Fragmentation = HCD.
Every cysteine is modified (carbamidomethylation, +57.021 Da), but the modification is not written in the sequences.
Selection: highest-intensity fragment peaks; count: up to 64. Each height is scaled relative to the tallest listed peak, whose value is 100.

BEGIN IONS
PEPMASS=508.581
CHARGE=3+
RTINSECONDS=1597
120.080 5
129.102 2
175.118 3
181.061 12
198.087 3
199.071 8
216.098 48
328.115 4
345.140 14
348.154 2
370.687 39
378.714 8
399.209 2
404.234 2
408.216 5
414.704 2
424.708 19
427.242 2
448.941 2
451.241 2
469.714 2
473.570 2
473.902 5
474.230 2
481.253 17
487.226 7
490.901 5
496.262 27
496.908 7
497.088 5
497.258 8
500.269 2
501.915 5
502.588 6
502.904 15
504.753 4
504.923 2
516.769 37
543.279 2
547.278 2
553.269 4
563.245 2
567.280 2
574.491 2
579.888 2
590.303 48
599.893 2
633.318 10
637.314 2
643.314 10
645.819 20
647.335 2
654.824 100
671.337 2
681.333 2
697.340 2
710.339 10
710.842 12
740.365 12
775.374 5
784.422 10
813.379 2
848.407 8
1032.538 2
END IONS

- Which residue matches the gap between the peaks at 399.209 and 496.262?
  The separation is 97.053, consistent with proline (P) at residue mass 97.053.

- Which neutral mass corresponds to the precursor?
  With 1.00728 as the proton mass, (m/z − 1.00728) × 3 = 1522.721 Da.

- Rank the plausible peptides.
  {"SQEFALSQHPHSR": "99%"}

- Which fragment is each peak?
  175.118 is y1, 399.209 is y3, 496.262 is y4, 633.318 is y5, 848.407 is y7, 424.708 is y7 2+, 481.253 is y8 2+, 1032.538 is y9, 516.769 is y9 2+, 590.303 is y10 2+, 654.824 is y11 2+, 216.098 is b2, 345.140 is b3, 563.245 is b5, 645.819 is y11-H2O 2+, 710.339 is y12-NH3 2+, 198.087 is b2-H2O, 199.071 is b2-NH3, 328.115 is b3-NH3, 502.904 is precursor-NH3 3+, 348.154 is internal EFA, 120.080 is immonium F, 710.842 is y12-NH3 2+ 13C

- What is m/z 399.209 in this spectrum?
  m/z 399.209 corresponds to y3, i.e. the last 3 residues (HSR), charge 1+.

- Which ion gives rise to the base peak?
  The identity of the m/z 654.824 peak is y11 2+: the last 11 residues (EFALSQHPHSR), charge 2+.